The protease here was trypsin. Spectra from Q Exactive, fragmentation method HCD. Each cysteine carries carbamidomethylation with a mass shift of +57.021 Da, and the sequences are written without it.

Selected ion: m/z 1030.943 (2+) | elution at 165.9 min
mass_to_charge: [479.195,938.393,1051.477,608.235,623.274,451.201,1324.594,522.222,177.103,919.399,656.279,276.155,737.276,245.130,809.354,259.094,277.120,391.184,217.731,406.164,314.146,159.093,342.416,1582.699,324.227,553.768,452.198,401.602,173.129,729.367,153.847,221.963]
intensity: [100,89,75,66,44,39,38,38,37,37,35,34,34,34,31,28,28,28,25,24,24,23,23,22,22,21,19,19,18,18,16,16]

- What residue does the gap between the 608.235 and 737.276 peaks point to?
  That is a gap of 129.041, so it matches glutamate (E) (residue mass 129.043).

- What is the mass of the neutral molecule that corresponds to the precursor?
  2059.871 Da, obtained as 2 × (m/z − 1.00728).

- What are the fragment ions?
  276.155 → y2 +EK
391.184 → y3 +D
522.222 → y4 +M
623.274 → y5 +T
809.354 → y6 +W
938.393 → y7 +E
1051.477 → y8 +I
1324.594 → y10 +CI
1582.699 → y12 +EE
479.195 → b4
608.235 → b5 +E
737.276 → b6 +E
451.201 → a4
259.094 → internal-EE
277.120 → internal-FE
406.164 → internal-FEE
159.093 → imm. W

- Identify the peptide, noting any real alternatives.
    (-17.03)-QYGFEECIIEWTMDEK (prob. 99%)